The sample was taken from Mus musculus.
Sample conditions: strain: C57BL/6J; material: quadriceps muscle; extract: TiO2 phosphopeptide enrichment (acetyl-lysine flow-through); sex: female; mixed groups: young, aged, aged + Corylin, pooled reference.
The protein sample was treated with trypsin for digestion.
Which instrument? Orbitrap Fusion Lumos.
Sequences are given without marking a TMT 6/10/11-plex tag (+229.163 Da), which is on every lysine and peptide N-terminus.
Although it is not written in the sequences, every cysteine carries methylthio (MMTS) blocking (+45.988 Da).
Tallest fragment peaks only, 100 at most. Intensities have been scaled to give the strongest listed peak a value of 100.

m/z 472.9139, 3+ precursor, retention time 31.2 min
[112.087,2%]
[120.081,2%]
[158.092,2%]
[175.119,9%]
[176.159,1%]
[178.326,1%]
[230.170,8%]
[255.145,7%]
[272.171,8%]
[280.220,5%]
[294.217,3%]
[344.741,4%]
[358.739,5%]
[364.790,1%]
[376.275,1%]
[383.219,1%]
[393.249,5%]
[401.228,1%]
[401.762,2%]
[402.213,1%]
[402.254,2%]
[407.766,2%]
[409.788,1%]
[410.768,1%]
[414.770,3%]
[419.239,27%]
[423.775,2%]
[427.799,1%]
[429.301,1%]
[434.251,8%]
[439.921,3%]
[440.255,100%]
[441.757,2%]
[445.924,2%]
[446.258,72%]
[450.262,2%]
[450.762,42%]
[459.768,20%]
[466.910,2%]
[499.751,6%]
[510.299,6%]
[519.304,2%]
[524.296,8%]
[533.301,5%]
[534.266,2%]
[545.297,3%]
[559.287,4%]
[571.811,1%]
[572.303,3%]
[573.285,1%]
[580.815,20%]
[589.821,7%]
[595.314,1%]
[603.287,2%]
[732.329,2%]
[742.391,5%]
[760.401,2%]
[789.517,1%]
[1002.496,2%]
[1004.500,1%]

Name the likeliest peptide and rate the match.
1. KES[Phospho]DFPR	0.99

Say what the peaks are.
175.119 (y1) | 272.171 (y2) | 419.239 (y3) | 534.266 (y4) | 294.217 (b1²⁺) | 358.739 (b2²⁺) | 499.751 (b4²⁺) | 573.285 (b5²⁺) | 158.092 (y1-NH3) | 255.145 (y2-NH3) | 401.228 (y3-H2O) | 402.213 (y3-NH3) | 603.287 (y5-H3PO4) | 732.329 (y6-H3PO4) | 393.249 (b3-H3PO4²⁺) | 450.762 (b4-H3PO4²⁺) | 524.296 (b5-H3PO4²⁺) | 440.255 (precursor-H3PO4³⁺) | 466.910 (precursor-H2O³⁺) | 112.087 (Imm-R-NH3) | 120.081 (Imm-F) | 230.170 (intact tag)

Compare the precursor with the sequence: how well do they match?
A theoretical m/z of 472.9145 puts the error at -1.2 ppm.

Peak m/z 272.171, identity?
Assignment for m/z 272.171: y2, i.e. the last 2 residues (PR), charge 1+.

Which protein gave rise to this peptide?
Xin actin-binding repeat-containing protein 2 (Xirp2, Q4U4S6), residues 2342 to 2348.

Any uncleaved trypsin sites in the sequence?
1 missed, following K1.